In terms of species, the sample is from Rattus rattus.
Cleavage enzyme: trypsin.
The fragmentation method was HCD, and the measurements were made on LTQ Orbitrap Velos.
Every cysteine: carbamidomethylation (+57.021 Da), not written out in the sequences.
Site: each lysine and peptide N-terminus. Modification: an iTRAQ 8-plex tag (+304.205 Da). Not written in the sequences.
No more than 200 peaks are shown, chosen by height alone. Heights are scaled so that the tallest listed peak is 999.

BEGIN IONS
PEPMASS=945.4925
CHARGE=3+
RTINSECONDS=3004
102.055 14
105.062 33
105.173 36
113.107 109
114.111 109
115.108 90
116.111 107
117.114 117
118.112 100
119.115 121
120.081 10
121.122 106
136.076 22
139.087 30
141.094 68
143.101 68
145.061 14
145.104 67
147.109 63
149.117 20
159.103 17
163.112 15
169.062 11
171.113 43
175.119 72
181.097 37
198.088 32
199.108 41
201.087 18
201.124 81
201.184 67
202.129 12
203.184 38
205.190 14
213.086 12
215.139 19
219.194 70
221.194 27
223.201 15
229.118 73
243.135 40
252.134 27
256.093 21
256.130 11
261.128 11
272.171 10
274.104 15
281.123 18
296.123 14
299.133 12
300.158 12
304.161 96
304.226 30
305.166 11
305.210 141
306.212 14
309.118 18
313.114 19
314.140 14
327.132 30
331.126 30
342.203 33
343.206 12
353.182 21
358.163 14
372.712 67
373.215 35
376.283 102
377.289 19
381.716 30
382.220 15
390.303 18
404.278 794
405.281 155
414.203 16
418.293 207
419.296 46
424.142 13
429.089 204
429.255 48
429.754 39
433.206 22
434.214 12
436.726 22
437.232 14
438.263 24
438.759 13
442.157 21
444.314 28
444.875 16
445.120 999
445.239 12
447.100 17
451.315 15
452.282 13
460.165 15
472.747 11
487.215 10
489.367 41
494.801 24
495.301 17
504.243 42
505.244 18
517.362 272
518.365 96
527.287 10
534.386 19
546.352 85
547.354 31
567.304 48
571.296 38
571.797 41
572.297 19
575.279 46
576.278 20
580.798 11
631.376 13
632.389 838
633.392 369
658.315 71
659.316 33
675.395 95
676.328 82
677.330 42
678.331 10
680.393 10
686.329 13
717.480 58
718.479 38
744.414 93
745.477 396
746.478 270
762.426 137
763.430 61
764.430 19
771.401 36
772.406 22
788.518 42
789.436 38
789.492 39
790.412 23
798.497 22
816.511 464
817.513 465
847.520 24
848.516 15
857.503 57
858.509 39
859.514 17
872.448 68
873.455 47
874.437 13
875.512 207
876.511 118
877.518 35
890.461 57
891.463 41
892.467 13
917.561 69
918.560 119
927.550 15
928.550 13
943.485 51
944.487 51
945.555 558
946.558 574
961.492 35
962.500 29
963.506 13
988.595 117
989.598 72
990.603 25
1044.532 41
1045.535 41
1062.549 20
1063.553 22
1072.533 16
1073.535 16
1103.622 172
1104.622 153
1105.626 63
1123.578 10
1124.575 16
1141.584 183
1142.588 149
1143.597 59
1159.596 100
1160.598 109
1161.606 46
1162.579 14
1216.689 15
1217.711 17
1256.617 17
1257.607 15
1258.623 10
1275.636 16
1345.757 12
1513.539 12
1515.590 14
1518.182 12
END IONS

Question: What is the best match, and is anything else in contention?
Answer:
1) IQESLIDLEGSADPTATLTAAEER | 0.99

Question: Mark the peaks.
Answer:
102.055  imm(E)
113.107  tag reporter
114.111  tag reporter
115.108  tag reporter
116.111  tag reporter
117.114  tag reporter
118.112  tag reporter
119.115  tag reporter
121.122  tag reporter
175.119  y1
256.093  internal-EGS-H2O
274.104  internal-EGS
296.123  internal-DPT-H2O
300.158  internal-LEG
304.161  y2
305.166  y2 M+1
305.210  tag ion
306.212  tag ion M+1
314.140  internal-DPT
331.126  internal-GSAD
342.203  internal-LID
343.206  internal-LID M+1
358.163  internal-DLE
390.303  a1
418.293  b1
419.296  b1 M+1
433.206  y3
434.214  y3 M+1
436.726  y8-H2O++
437.232  y8-H2O++ M+1
472.747  y9-NH3++
487.215  y4-NH3
504.243  y4
505.244  y4 M+1
546.352  b2
547.354  b2 M+1
571.296  y11-H2O++
571.797  y11-NH3++
572.297  y11-NH3++ M+1
575.279  y5
576.278  y5 M+1
658.315  y6-H2O
659.316  y6-H2O M+1
675.395  b3
676.328  y6
677.330  y6 M+1
678.331  y6 M+2
744.414  b4-H2O
762.426  b4
763.430  b4 M+1
764.430  b4 M+2
771.401  y7-H2O
772.406  y7-H2O M+1
847.520  a5
848.516  a5 M+1
857.503  b5-H2O
858.509  b5-H2O M+1
859.514  b5-H2O M+2
872.448  y8-H2O
873.455  y8-H2O M+1
875.512  b5
876.511  b5 M+1
877.518  b5 M+2
890.461  y8
891.463  y8 M+1
892.467  y8 M+2
943.485  y9-H2O
944.487  y9-H2O M+1
961.492  y9
962.500  y9 M+1
963.506  y9 M+2
988.595  b6
989.598  b6 M+1
990.603  b6 M+2
1044.532  y10-H2O
1045.535  y10-NH3
1062.549  y10
1063.553  y10 M+1
1103.622  b7
1104.622  b7 M+1
1105.626  b7 M+2
1141.584  y11-H2O
1142.588  y11-H2O M+1
1143.597  y11-H2O M+2
1159.596  y11
1160.598  y11 M+1
1161.606  y11 M+2
1216.689  b8
1217.711  b8 M+1
1256.617  y12-H2O
1257.607  y12-H2O M+1
1258.623  y12-H2O M+2
1345.757  b9

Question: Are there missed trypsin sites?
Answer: No.

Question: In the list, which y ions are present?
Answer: y1, y2, y3, y4, y5, y6, y8, y9, y10 and y11.

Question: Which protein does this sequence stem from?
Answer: Syndetin (Vps50, F1LSG8, Rattus norvegicus), residues 679 to 702; number of other genes with the same peptide: 2.

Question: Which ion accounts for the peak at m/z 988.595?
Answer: The ion b6 gives the peak at m/z 988.595; it corresponds to the first 6 residues (IQESLI), charge 1+.